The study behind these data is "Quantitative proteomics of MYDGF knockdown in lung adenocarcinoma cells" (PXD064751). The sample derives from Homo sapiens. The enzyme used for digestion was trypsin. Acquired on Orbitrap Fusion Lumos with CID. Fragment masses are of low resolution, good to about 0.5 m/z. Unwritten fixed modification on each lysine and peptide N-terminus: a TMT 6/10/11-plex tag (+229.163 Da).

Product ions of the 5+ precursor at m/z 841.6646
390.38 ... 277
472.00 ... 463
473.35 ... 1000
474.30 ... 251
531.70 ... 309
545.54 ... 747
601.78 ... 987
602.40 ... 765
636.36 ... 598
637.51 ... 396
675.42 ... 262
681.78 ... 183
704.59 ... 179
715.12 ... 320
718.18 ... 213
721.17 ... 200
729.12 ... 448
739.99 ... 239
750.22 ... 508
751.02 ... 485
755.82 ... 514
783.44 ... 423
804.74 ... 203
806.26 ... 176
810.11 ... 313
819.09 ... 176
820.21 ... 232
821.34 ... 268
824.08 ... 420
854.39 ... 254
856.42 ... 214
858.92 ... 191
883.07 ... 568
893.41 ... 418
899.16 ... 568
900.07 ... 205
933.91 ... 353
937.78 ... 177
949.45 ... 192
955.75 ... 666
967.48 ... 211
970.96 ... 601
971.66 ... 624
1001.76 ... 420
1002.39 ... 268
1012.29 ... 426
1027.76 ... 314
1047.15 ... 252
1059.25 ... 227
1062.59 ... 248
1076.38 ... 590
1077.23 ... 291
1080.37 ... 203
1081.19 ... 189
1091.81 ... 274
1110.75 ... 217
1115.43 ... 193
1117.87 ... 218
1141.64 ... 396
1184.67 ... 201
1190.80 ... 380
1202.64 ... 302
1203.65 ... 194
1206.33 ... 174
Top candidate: EHVLAYFLPEAPAELLQIFDEAALEVVLAM[+15.9949]YPK
Confidence in the match: 99%
Mods: oxidation on M30
Formula: C193[13C]8H309N39[15N]2O54S
Theoretical neutral mass: 4203.2623 Da
Source protein: DNA replication licensing factor MCM2 (MCM2, P49736)
Position in protein: 241-273
Protein's organism: Homo sapiens
Order taken from the database: E1-A5, P9-E10, A11-E14, I18-F19, D20-A22, L24-V27, P32-K33
Labelled peaks: 390.38: b(5)^2+; 472.00: b(6)^2+; 473.35: y(2); 474.30: y(2) iso1; 545.54: b(7)^2+; 601.78: b(8)^2+; 636.36: y(3); 704.59: y(10)^2+; 715.12: b(10)^2+; 739.99: y(11)^2+; 783.44: y(4); 854.39: y(5); 899.16: b(14)^2+; 949.45: y(6)-H2O; 955.75: b(15)^2+; 967.48: y(6); 1012.29: b(16)^2+; 1027.76: y(16)^2+; 1076.38: b(17)^2+; 1091.81: y(17)^2+; 1184.67: b(8)-H2O; 1202.64: b(8); 1203.65: b(8) iso1; 1206.33: b(19)^2+